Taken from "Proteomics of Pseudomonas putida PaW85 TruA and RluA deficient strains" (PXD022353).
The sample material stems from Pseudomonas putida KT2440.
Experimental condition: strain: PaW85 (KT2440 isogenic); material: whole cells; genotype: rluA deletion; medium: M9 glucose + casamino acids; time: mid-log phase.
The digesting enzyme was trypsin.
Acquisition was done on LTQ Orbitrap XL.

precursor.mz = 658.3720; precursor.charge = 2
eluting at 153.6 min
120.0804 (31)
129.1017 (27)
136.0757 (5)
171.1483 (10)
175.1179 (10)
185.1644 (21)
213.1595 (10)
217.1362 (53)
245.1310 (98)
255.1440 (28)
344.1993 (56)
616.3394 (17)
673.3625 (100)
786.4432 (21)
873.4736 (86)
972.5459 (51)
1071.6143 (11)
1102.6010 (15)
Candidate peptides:
1) MLVVSIGGSPSLR - more likely than not, 70%
2) MLVVSLGGSPSLR - less likely, 25%
Observed mass: 1314.729 Da
Ion assignments under the best match:
ion	m/z
y7	673.36
b2	245.13
y9	873.47
b3	344.20
a2	217.14
y10	972.55
y8	786.44
int(LV-CO)	185.16
y6	616.34
y11	1071.61
int(LV)	213.16
y1	175.12